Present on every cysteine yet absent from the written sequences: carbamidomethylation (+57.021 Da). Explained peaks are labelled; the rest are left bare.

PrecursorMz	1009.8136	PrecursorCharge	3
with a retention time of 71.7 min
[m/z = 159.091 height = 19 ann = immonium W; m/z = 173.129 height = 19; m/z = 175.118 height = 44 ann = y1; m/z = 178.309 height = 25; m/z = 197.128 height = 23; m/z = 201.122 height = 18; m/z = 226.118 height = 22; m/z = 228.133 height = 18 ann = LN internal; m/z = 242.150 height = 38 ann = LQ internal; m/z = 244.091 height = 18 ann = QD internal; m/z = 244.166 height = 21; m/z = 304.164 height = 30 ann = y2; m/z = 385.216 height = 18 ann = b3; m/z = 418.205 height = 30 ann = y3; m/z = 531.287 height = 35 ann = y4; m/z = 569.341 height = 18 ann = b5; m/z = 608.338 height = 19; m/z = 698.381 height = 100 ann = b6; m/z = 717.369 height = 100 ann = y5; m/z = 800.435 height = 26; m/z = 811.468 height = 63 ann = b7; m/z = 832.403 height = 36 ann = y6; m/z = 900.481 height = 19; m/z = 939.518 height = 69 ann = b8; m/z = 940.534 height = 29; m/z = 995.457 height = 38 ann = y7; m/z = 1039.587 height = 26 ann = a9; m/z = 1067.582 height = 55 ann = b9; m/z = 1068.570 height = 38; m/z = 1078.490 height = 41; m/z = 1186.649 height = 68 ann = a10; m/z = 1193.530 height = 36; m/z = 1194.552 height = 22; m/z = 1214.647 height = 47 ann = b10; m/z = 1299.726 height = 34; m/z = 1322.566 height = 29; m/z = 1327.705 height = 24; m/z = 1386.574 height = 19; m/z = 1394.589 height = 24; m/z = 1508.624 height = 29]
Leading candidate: LRDALELQQFIQDSEDMYDWLNER
Conf.: 99%
Mods: none; Formula: C132H199N35O45S; Calculated mass: 3026.4080 Da; Bonds covered: 14 of 23; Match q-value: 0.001; Measured neutral mass: 3026.419 Da; Residues the ladder does not order: L1-D3, A4-L5, I11-M17

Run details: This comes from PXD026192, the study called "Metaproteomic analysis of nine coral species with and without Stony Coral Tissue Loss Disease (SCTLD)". Recorded for this sample: organism: Dichocoenia stokesii; material: coral nubbin (tissue with skeleton). The protease used was trypsin. Acquisition instrument: Orbitrap Fusion Lumos.